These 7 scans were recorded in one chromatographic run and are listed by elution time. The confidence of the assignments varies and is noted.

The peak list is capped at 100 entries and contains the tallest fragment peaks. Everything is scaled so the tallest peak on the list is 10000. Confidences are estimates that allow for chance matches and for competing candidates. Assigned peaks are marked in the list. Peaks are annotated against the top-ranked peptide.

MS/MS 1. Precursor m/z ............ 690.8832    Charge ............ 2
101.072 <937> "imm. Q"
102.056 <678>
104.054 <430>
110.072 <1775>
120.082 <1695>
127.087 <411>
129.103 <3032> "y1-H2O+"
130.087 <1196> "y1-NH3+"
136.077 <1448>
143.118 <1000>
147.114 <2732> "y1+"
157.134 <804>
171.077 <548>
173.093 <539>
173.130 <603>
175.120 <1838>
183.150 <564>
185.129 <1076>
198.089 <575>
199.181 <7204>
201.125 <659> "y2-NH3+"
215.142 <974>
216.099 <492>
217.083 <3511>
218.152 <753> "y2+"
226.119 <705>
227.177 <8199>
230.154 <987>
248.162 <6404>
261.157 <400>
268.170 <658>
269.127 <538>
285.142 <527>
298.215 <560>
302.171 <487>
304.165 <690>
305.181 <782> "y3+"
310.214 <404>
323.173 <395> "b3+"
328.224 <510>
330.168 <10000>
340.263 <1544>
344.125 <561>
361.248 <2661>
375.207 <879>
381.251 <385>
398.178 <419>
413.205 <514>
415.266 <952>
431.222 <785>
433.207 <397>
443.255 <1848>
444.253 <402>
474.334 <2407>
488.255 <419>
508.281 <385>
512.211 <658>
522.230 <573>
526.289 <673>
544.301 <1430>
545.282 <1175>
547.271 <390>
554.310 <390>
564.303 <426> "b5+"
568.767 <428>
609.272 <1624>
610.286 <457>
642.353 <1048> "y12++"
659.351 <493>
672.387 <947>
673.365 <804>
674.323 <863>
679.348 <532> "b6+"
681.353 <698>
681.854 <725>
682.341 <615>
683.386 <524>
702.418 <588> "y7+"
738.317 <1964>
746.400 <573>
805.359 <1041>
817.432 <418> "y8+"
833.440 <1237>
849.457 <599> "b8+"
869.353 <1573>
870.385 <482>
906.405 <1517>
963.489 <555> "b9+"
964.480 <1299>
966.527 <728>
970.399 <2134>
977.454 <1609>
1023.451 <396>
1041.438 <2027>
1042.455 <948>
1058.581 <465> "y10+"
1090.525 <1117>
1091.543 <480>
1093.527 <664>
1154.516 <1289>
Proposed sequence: PPQLQN[Deamidated]GLNLSAK
Match confidence: 75%
Other contenders: none

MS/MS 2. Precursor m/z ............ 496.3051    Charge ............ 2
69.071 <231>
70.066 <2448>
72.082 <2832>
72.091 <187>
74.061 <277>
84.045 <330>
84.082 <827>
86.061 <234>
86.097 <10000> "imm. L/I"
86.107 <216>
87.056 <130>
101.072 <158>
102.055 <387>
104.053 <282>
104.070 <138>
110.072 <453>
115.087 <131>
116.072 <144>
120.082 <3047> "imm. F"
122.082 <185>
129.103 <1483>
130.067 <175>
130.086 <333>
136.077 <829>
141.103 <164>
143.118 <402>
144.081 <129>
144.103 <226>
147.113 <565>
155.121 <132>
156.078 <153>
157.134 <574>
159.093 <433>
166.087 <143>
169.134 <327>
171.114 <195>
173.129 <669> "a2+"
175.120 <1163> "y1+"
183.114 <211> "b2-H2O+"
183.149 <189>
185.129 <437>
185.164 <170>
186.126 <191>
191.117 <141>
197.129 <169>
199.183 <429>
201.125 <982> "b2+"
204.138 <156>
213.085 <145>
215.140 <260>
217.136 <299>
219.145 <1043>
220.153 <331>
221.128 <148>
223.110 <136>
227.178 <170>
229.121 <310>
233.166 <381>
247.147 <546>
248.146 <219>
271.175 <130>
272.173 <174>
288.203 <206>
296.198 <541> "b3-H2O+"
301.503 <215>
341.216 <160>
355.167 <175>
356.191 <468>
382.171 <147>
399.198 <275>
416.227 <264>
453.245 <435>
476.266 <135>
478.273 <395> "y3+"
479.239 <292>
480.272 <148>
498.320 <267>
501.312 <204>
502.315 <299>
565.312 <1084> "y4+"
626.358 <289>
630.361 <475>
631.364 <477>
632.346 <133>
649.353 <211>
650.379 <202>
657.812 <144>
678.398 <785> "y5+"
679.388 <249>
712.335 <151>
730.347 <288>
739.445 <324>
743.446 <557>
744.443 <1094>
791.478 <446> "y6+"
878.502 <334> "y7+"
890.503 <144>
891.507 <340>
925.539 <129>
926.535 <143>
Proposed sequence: LSLISK[Formyl]FR
Match confidence: 75%
Other contenders: none

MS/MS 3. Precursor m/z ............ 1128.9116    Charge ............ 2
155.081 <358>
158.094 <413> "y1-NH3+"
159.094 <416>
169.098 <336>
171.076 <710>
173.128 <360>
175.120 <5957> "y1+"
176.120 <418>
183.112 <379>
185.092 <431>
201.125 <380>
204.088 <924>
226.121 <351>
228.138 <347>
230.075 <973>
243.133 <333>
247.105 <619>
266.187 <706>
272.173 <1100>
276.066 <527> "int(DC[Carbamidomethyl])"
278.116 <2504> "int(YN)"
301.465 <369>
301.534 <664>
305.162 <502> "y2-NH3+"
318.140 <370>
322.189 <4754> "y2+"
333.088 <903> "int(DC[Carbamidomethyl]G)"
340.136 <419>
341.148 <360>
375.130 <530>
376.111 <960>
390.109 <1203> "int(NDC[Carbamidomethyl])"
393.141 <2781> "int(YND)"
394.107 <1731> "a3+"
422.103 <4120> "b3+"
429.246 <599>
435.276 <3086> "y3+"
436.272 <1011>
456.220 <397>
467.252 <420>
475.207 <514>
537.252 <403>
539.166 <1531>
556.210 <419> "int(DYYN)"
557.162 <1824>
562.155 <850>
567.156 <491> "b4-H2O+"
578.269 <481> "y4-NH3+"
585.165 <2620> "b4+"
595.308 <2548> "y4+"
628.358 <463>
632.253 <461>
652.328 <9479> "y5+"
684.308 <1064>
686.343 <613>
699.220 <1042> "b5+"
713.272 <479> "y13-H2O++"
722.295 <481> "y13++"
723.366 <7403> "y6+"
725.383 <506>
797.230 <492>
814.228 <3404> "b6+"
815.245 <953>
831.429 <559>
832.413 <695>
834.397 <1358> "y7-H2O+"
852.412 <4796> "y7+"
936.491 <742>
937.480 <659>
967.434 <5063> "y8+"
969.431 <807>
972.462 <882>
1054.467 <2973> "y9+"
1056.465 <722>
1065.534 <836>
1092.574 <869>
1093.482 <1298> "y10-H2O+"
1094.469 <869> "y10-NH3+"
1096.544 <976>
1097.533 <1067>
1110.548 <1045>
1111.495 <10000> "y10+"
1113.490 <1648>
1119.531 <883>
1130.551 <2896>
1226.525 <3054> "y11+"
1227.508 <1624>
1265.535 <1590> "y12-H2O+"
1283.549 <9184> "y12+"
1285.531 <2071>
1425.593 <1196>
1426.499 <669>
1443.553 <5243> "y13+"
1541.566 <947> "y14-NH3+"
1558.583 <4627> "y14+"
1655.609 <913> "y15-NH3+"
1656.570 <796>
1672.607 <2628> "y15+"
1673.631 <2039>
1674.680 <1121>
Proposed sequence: C[Pyro-carbamidomethyl]DYYNDC[Carbamidomethyl]GDGSDEAGC[Carbamidomethyl]LFR
Match confidence: 70%
Other contenders: none

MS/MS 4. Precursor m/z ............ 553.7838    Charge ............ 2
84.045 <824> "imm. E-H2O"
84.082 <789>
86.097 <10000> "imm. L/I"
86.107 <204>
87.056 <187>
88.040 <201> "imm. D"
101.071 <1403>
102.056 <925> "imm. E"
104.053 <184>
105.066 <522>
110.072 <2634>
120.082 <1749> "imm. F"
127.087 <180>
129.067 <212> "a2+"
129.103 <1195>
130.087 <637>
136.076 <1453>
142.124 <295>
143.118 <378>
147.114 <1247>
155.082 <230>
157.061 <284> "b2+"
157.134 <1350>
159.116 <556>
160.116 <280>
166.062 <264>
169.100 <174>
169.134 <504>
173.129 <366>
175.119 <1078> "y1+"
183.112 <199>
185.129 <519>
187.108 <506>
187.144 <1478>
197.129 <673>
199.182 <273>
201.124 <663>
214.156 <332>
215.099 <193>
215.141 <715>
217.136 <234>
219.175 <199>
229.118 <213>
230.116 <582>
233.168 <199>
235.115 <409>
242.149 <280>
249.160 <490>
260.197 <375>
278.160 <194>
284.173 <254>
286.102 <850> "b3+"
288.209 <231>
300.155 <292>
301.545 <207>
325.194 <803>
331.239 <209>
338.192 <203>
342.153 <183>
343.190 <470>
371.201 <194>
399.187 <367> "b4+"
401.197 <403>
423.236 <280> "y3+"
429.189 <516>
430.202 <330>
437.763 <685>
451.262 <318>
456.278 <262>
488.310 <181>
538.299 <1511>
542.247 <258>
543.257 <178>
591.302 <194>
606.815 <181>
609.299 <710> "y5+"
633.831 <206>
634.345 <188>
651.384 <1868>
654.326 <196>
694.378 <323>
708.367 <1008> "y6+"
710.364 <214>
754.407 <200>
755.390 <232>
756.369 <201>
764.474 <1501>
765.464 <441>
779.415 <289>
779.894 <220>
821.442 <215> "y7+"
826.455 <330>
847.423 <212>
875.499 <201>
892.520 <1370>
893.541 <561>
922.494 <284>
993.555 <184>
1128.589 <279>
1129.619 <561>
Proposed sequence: [Formyl]-GAEIVADTFR
Match confidence: 50%
Other contenders: none

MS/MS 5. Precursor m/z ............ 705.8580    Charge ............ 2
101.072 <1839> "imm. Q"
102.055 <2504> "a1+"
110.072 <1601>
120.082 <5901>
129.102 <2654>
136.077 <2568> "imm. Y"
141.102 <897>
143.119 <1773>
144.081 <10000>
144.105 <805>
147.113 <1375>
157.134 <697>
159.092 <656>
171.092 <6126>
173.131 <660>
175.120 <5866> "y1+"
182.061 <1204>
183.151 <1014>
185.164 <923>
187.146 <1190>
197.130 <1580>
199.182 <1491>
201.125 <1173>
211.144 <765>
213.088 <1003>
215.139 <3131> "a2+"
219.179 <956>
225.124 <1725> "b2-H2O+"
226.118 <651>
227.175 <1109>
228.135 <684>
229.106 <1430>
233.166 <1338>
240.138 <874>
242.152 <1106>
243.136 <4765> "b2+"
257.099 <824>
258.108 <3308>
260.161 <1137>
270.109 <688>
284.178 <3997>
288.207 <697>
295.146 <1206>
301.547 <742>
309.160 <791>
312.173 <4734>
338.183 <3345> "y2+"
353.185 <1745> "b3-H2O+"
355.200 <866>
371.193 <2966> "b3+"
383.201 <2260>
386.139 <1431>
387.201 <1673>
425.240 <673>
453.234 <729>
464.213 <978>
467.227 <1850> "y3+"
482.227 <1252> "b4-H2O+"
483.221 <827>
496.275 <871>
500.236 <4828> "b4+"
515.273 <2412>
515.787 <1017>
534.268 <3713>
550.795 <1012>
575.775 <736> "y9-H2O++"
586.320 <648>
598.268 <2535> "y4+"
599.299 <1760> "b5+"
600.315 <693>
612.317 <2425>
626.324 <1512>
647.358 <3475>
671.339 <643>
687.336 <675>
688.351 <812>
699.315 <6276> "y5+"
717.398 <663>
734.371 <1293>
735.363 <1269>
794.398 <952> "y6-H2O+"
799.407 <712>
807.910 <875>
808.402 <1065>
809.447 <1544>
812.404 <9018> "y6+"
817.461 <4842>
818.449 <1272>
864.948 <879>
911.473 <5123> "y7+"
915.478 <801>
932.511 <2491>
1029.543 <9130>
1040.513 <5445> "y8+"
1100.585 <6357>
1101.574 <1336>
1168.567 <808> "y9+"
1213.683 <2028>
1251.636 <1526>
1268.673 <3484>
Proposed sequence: [Formyl]-TLQEVLTMEYR
Match confidence: 80%
Other contenders: none

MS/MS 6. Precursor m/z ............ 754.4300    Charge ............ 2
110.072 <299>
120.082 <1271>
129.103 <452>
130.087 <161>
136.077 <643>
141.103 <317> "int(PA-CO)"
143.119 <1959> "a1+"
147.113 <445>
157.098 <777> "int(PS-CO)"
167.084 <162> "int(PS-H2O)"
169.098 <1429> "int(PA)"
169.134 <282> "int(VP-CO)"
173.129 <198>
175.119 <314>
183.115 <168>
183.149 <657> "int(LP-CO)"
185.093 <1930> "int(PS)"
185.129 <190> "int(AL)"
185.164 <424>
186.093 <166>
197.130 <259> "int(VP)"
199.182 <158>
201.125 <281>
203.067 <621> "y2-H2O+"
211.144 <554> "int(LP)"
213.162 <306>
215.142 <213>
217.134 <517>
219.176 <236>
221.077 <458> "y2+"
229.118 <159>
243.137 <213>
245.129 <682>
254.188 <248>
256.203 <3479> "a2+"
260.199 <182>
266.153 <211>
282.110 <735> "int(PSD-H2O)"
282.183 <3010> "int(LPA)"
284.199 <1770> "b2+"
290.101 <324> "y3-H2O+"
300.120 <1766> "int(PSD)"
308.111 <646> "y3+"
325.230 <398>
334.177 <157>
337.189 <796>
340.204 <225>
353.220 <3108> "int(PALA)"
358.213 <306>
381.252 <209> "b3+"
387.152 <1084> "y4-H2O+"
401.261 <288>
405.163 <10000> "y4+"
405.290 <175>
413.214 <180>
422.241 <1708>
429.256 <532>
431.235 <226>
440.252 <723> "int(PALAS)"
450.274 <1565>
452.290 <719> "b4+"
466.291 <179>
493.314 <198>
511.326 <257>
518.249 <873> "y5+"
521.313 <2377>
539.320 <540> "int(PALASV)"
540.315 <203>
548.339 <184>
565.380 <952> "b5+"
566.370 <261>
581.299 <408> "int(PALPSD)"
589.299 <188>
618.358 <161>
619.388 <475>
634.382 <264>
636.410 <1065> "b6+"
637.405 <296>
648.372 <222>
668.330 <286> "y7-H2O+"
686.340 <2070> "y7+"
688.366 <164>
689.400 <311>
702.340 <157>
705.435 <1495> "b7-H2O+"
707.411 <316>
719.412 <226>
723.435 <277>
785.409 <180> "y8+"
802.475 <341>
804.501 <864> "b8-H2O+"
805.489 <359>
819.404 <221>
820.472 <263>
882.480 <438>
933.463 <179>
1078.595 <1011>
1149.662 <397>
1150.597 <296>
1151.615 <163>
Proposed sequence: [Carbamidomethyl]-LLPALASVPALPSDS
Match confidence: 70%
Other contenders: none

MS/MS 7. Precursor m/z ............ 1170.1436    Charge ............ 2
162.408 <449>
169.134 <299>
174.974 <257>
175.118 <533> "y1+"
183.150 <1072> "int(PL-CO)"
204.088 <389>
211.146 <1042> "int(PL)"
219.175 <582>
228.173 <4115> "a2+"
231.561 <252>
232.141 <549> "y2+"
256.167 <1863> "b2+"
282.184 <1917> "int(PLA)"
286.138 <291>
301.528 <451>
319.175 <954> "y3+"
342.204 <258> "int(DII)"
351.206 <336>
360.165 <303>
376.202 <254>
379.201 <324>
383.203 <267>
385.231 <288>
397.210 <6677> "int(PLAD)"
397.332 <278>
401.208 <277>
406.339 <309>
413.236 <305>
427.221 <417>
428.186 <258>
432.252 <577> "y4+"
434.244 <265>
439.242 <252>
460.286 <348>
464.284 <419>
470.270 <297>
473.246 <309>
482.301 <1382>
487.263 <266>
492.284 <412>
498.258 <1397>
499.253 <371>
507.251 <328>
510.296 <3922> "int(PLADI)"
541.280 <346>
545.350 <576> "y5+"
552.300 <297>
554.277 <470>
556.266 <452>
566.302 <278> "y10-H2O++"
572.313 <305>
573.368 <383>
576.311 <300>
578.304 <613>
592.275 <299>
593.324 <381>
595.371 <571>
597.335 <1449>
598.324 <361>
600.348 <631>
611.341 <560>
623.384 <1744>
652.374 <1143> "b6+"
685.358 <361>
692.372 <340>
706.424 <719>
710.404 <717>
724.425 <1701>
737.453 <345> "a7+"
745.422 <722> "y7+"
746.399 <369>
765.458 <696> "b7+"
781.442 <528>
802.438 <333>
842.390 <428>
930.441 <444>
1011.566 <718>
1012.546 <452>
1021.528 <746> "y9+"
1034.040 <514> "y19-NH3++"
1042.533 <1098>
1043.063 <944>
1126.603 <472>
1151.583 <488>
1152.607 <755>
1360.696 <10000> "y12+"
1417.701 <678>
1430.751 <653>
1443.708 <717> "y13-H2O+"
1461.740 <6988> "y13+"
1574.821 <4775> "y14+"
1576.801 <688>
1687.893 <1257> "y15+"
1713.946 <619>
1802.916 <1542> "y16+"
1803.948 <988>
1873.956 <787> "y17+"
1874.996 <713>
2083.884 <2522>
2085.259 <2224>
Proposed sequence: [Carbamidomethyl]-VVPLADIITPNQFEAELLSGR
Match confidence: 70%
Other contenders: none

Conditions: The sample derives from Homo sapiens. Proteins were proteolysed with trypsin. Spectra were recorded on Q Exactive HF using HCD fragmentation.